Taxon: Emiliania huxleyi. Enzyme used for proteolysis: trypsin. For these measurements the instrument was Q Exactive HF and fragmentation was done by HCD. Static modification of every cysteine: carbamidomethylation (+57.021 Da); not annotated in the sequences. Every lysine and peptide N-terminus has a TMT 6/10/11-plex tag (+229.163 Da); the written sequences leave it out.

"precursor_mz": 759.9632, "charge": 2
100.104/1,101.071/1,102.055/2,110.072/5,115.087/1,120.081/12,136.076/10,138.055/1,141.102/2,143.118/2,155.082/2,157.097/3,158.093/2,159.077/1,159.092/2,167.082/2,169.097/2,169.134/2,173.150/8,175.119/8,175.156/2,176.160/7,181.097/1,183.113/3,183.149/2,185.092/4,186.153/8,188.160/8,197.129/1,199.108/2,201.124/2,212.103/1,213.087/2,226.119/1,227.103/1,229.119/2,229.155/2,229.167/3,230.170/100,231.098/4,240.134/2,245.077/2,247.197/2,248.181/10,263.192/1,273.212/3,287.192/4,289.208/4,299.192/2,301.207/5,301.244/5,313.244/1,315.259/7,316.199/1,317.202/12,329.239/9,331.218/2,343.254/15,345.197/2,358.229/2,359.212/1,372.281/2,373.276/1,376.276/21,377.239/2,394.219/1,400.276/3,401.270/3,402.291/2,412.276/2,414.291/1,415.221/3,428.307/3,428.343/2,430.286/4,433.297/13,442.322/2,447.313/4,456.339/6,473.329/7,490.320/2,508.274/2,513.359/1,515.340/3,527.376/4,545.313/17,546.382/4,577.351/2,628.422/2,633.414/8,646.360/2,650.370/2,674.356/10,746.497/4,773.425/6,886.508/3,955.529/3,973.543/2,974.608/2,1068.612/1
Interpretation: SLDEVISIGK
Est. probability: 99%
Mods: only the fixed ones | Formula: C62[13C]8H121N13[15N]2O21 | Monoisotopic mass: 1517.9071 Da | Bond coverage: 9 of 9 | Precursor neutral mass: 1517.912 Da | Peptide ends: one end was not made by the enzyme | Residues the ladder does not order: none
Explained peaks:
immonium E	102.055
whole tag	230.170
a1	289.208
b1	317.202
y1	376.276
a2	402.291
b2-H2O	412.276
b2	430.286
y2	433.297
b3	545.313
y3	546.382
y4	633.414
a4	646.360
b4	674.356
y5	746.497
b5	773.425
b6	886.508
b7-H2O	955.529
b7	973.543
y7	974.608
b8-H2O	1068.612